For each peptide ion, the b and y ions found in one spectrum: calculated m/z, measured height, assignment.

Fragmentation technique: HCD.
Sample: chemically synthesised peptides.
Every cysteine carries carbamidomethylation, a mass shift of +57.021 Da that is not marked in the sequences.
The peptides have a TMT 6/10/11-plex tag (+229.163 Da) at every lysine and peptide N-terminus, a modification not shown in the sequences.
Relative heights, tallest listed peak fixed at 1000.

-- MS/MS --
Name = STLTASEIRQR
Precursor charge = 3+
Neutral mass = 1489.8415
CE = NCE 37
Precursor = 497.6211
          MZ       Height          ion
     175.119          470           y1
     230.143           20        y3 2+
     286.685         1000        y4 2+
     303.178          200           y2
     317.202          130           b1
     351.206           40        y5 2+
     394.722           50        y6 2+
     418.250          850           b2
     430.241           90        y7 2+
     459.279           40           y3
     480.765          120        y8 2+
     531.334          890           b3
     537.307          120        y9 2+
     572.363          110           y4
     587.831          210       y10 2+
     594.843          210        b9 2+
     632.382          630           b4
     658.872          230       b10 2+
     701.405           40           y5
     703.419          320           b5
     788.437          120           y6
     790.451          230           b6
     859.474           90           y7
     919.493          280           b7
     960.522          130           y8
    1032.578           30           b8
    1073.606           30           y9

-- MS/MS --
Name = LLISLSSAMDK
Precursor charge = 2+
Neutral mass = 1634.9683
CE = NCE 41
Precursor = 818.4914
          MZ       Height          ion
     343.254         1000           b1
     376.276          920           y1
     456.338          850           b2
     491.303          160           y2
     569.422          370           b3
     622.343          140           y3
     656.454          320           b4
     693.380          110           y4
     769.539           80           b5
     780.412          100           y5
     856.570           80           b6
     867.444          170           y6
     943.603           30           b7
     980.528           70           y7
    1014.640           40           b8
    1067.560          170           y8
    1145.680           10           b9
    1180.645           70           y9
    1260.707           40          b10
    1293.729           60          y10

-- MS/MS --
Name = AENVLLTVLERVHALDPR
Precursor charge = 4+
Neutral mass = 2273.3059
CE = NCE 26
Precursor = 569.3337
          MZ       Height          ion
     175.119           20           y1
     272.172          940           y2
     469.269           20       y12 3+
     506.963           20       y13 3+
     544.293           90           b3
     546.799           30        y9 2+
     568.672           30       b13 3+
     592.351           40       b14 3+
     603.341           90       y10 2+
     630.045           20       b15 3+
     643.361          260           b4
     652.875           80       y11 2+
     668.388         1000       b16 3+
     703.399          230       y12 2+
     734.440           10       b11 2+
     756.445          150           b5
     759.941          170       y13 2+
     783.974           60       b12 2+
     816.483           20       y14 2+
     869.529           30           b6

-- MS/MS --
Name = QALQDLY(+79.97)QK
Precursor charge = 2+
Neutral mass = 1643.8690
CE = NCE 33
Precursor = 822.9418
          MZ       Height          ion
     358.229          790           b1
     376.276          530           y1
     429.266          660           b2
     504.334          260           y2
     542.350          590           b3
     670.409          360           b4
     747.364          270           y3
     785.435         1000           b5
     860.448          620           y4
     898.520          200           b6
     975.475          340           y5
    1103.534           60           y6
    1141.549          150           b7
    1216.618          230           y7
    1269.608          150           b8
    1287.655          350           y8

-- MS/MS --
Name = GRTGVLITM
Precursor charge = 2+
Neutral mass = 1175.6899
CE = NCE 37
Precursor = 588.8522
          MZ       Height          ion
     150.058          250           y1
     251.106          530           y2
     301.185           50        b4 2+
     350.719          220        b5 2+
     407.261         1000        b6 2+
     443.293           20           b2
     463.803          610        b7 2+
     514.327          350        b8 2+
     601.362           30           b4
     700.430          280           b5
     813.514          730           b6
     890.513           40           y8
     926.598          240           b7
    1027.646           40           b8

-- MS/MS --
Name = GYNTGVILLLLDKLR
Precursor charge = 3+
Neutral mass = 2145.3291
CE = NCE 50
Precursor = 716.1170
          MZ       Height          ion
     175.119          320           y1
     287.192          230           b1
     288.203           70           y2
     323.234           60        y3 2+
     450.255          330           b2
     564.298          360           b3
     645.461          190           y3
     665.346          240           b4
     722.367         1000           b5
     760.488           40           y4
     821.435          550           b6
     873.572           60           y5
     934.520          170           b7
     986.656           70           y6
    1047.604           50           b8
    1099.740           60           y7
    1212.824           50           y8
    1325.908           20           y9

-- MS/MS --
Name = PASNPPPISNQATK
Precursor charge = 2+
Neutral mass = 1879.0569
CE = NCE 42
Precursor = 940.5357
          MZ       Height          ion
     327.223           50           b1
     376.276          400           y1
     398.260          570           b2
     477.323          330           y2
     485.292          610           b3
     544.319           20        y8 2+
     548.361          280           y3
     592.845          120        y9 2+
     599.335         1000           b4
     676.419          100           y4
     696.388          240           b5
     698.393           10       y11 2+
     777.428           30       y13 2+
     790.462          100           y5
     877.494          180           y6
     990.578           20           y7
    1087.631          120           y8
    1184.684          130           y9
    1281.736           70          y10

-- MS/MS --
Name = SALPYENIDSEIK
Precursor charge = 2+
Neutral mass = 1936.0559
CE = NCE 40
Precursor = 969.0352
          MZ       Height          ion
     317.202          440           b1
     376.276          350           y1
     388.239         1000           b2
     489.360          180           y2
     501.323          560           b3
     598.376           30           b4
     618.402           50           y3
     705.434          250           y4
     761.440           60           b5
     820.461          100           y5
     890.482           70           b6
     933.545           40           y6
    1004.525           60           b7
    1047.588           40           y7
    1117.609           10           b8
    1176.631           30           y8
    1232.636           30           b9
    1339.694           20           y9
    1436.747           50          y10

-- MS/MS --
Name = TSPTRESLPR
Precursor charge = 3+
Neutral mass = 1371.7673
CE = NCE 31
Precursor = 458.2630
          MZ       Height          ion
     175.119          360           y1
     272.172          260           y2
     331.218           90           b1
     379.219           50        y6 2+
     385.256          110           y3
     386.729          270        b5 2+
     418.250          680           b2
     429.743           20        y7 2+
     451.251          140        b6 2+
     472.288          530           y4
     478.270          100        y8 2+
     494.767          370        b7 2+
     515.303           20           b3
     521.786          180        y9 2+
     551.309         1000        b8 2+
     599.835          300        b9 2+
     601.330          610           y5
     616.350          180           b4
     757.432           20           y6
     988.526           30           b7

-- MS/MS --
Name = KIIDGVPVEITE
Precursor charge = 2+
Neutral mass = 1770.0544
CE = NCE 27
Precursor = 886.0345
          MZ       Height          ion
     148.060           10           y1
     249.108          110           y2
     362.192           20           y3
     491.235           30           y4
     542.860          280        b6 2+
     587.428           20           b1
     591.387           70        b7 2+
     640.921          220        b8 2+
     687.356          250           y6
     700.512           20           b2
     705.442         1000        b9 2+
     761.984          660       b10 2+
     812.508          280       b11 2+
     813.596           20           b3
     843.446           30           y8
     928.623          120           b4
     985.645           30           b5
    1084.713          390           b6
    1280.834           30           b8
    1409.877           30           b9

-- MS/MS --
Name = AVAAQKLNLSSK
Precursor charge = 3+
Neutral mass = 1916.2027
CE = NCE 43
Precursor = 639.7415
          MZ       Height          ion
     301.207         1000           b1
     376.276          220           y1
     400.276          700           b2
     463.308          190           y2
     471.313          620           b3
     514.337          160        b6 2+
     542.350          390           b4
     550.340          300           y3
     627.900          110        b8 2+
     663.424          120           y4
     670.409          250           b5
     688.437           70        y8 2+
     759.474           30       y10 2+
     777.467          130           y5
     890.551          110           y6